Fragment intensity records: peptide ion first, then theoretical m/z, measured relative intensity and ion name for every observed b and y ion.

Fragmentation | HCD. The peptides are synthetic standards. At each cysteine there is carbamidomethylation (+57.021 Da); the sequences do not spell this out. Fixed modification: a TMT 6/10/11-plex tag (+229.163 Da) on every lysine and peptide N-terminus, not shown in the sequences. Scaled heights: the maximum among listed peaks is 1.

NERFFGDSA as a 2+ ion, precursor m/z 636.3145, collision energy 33
548.275   1.00 b7++
177.087   0.06 y2+
591.791   0.06 b8++
473.256   0.05 b2+
799.373   0.03 y7+
344.213   0.02 b1+
388.716   0.02 b4++
462.250   0.02 b5++
490.761   0.02 b6++
496.204   0.01 y5+
629.357   0.01 b3+
928.416   0.01 y8+

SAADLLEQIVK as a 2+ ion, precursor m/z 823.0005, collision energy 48
574.303   1.00 b4+
687.387   0.30 b5+
376.276   0.29 y1+
317.202   0.27 b1+
388.239   0.23 b2+
475.344   0.15 y2+
459.276   0.14 b3+
800.472   0.13 b6+
929.514   0.11 b7+
588.428   0.05 y3+
1057.573   0.05 b8+
716.487   0.02 y4+
845.529   0.01 y5+

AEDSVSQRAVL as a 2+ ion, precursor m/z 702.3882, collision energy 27
545.277   1.00 b3+
636.841   0.61 b10++
859.500   0.60 y8+
551.788   0.44 b8++
552.288   0.21 y10++
731.377   0.20 b5+
587.307   0.17 b9++
301.207   0.14 b1+
430.250   0.14 b2+
1103.569   0.09 y10+
673.399   0.08 y6+
974.527   0.08 y9+
632.309   0.07 b4+
818.409   0.07 b6+
231.170   0.05 y2+
586.367   0.03 y5+